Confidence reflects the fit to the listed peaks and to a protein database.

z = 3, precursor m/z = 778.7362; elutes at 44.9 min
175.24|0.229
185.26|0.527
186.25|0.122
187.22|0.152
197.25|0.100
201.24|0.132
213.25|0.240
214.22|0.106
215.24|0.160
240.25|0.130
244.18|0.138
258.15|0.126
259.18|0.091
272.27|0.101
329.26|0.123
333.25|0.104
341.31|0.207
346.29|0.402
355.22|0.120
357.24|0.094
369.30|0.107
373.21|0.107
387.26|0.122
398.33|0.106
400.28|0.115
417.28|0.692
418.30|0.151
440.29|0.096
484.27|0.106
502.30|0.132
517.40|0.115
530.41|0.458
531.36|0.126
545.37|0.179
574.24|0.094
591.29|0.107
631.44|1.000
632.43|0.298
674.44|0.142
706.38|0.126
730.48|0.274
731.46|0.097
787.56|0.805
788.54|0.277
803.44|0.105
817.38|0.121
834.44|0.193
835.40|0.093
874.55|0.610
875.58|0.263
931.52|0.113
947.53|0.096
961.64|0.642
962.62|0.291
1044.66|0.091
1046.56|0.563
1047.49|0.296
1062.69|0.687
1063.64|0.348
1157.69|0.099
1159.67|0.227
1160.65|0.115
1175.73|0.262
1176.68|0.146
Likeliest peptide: LVQGFEEQDILTSSGVTLAGNR
Est. probability: 0.99
Modified residues: none
Theoretical neutral mass: 2333.1863 Da
Error: +0.2 ppm
Bonds covered: 19 of 21
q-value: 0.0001
Residues the ladder does not order: L1-V2, G20-N21
What each peak is:
631.44 → y6
787.56 → y8
417.28 → y4
1062.69 → y11
961.64 → y10
874.55 → y9
1046.56 → b9
185.26 → a2
530.41 → y5
346.29 → y3
1063.64 → y11 isotope
632.43 → y6 isotope
1047.49 → b9 isotope
962.62 → y10 isotope
788.54 → y8 isotope
730.48 → y7
875.58 → y9 isotope
1175.73 → y12
213.25 → b2
175.24 → y1
1159.67 → b10
341.31 → b3
545.37 → b5
418.30 → y4 isotope
1176.68 → y12 isotope
674.44 → b6
531.36 → y5 isotope
329.26 → y3-NH3
1160.65 → b10 isotope
517.40 → a5
400.28 → y4-NH3
931.52 → b8
398.33 → b4
803.44 → b7
272.27 → y2-NH3
731.46 → y7 isotope
1044.66 → y11-H2O

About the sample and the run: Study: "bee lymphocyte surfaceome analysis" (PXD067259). This sample is of Apis mellifera origin. Sample details: material: hemocytes; extract: cell-surface tryptic shaving peptides. The peptides come from proteins digested with trypsin. Instrument: Orbitrap Exploris 240 (fragmentation by HCD). The fragment scans are low resolution (about ±0.5 m/z).